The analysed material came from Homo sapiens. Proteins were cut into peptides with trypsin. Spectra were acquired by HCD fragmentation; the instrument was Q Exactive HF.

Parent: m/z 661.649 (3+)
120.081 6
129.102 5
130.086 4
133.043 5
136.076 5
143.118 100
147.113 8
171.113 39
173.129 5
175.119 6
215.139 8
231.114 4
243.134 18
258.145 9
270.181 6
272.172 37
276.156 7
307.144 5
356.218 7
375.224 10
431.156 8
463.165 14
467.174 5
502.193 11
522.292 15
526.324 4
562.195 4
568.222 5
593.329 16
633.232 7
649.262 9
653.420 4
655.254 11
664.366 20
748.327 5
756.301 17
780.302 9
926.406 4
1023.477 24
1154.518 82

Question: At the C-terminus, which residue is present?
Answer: Lysine (K)

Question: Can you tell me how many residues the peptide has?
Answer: Residue count: 17.

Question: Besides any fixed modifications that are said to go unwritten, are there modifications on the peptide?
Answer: Yes, the peptide has carbamidomethylation on C9, carbamidomethylation on C15 and carbamidomethylation on C16.

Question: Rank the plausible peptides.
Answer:
- LEILGLEEC[Carbamidomethyl]GLTSTC[Carbamidomethyl]C[Carbamidomethyl]K - 99%

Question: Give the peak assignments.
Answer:
y(1) 147.113
y(2) 307.144
y(3) 467.174
y(4) 568.222
y(5) 655.254
y(6) 756.301
y(8) 926.406
b(2) 243.134
b(3) 356.218
b(5) 526.324
y(1)-H2O 129.102
y(1)-NH3 130.086
a(2) 215.139
immonium C(cam) 133.043

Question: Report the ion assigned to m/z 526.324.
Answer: At m/z 526.324 the ion is b(5), which denotes the first 5 residues (LEILG), charge 1+.

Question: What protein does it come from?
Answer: NACHT, LRR and PYD domains-containing protein 4 (NLRP4, Q96MN2), residues 895 to 911.